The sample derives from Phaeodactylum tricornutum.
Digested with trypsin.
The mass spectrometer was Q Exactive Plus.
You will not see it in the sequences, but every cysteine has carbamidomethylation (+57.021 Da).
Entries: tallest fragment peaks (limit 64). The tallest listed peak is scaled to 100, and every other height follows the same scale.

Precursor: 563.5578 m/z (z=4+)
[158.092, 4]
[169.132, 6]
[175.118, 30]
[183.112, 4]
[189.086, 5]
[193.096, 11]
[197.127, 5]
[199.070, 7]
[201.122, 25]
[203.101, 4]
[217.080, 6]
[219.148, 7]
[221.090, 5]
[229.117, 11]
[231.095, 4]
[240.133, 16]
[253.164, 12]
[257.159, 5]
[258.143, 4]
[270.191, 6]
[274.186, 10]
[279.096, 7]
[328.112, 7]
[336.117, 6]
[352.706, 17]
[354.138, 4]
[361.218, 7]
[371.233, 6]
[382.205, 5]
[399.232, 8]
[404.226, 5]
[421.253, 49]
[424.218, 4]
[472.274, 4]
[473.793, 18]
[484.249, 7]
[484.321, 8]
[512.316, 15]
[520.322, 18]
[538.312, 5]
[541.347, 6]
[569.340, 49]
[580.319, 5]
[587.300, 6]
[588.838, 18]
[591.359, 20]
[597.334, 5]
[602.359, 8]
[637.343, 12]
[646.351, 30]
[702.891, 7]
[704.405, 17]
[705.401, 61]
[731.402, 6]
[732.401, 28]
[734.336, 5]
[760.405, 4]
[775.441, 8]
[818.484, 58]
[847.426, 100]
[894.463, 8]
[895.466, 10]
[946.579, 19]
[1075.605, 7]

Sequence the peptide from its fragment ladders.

With a charge of 4+, the precursor at m/z 563.5578 amounts to 2250.202 Da as a neutral molecule.

y ions in order from the C-terminus, measured from water plus a proton (19.018):
y1 175.118: +156.100 = R
y2 274.186: +99.068 = V
y3 421.253: +147.067 = F
y4 520.322: +99.069 = V
y5 591.359: +71.037 = A
y6 705.401: +114.042 = N
y7 818.484: +113.083 = L/I
y8 946.579: +128.095 = K
Beyond the last y ion, up to the whole peptide (MH+): 1304.63 = a gap (residues unknown)

b series, N-terminal end first, starting from the mass of a proton (1.007):
b2 270.191: +269.184 = a gap that could be L/I + R
b3 399.232: +129.041 = E
b4 512.316: +113.084 = L/I
b5 569.340: +57.024 = G
b6 732.401: +163.061 = Y
b7 847.426: +115.025 = D

b 847.426 plus y 946.579 differs from the neutral mass plus two protons by 458.21 = a gap (residues unknown)

Sequence with mass gaps: [269.184]ELGYD[458.21]KLNAVFVR. Leu and Ile weigh the same, so both are written L.

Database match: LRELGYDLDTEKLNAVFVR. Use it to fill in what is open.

LR weighs 269.185, for the gap of 269.184.
LDTE weighs 458.201, for the gap of 458.21.
Whole peptide: calculated 2250.201 Da, measured 2250.202.

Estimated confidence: high
Matched peaks:
  175.118 y1
  274.186 y2
  421.253 y3
  520.322 y4
  591.359 y5
  705.401 y6
  818.484 y7
  946.579 y8
  473.793 y8^2+
  538.312 y9^2+
  588.838 y10^2+
  646.351 y11^2+
  702.891 y12^2+
  760.405 y13^2+
  270.191 b2
  399.232 b3
  512.316 b4
  569.340 b5
  732.401 b6
  847.426 b7
  424.218 b7^2+
  158.092 y1-17
  257.159 y2-17
  404.226 y3-17
  580.319 y10-17^2+
  637.343 y11-18^2+
  253.164 b2-17
  382.205 b3-17
  484.321 a4
  541.347 a5
  704.405 a6
  189.086 internal DT-28
  193.096 internal GY-28
  199.070 internal DT-18
  201.122 internal DL-28
  203.101 internal TE-28
  217.080 internal DT
  221.090 internal GY
  229.117 internal DL
  231.095 internal TE
  240.133 internal EK-18
  258.143 internal EK
  279.096 internal YD
  336.117 internal GYD
  472.274 internal TEKL
Another precursor seems to contribute: QNQLLPVYEQISVR, charge 3, m/z 562.98; its peaks: y3 361.218, b4 484.249, b5 597.334, y5 602.359, y6 731.402, y7 894.463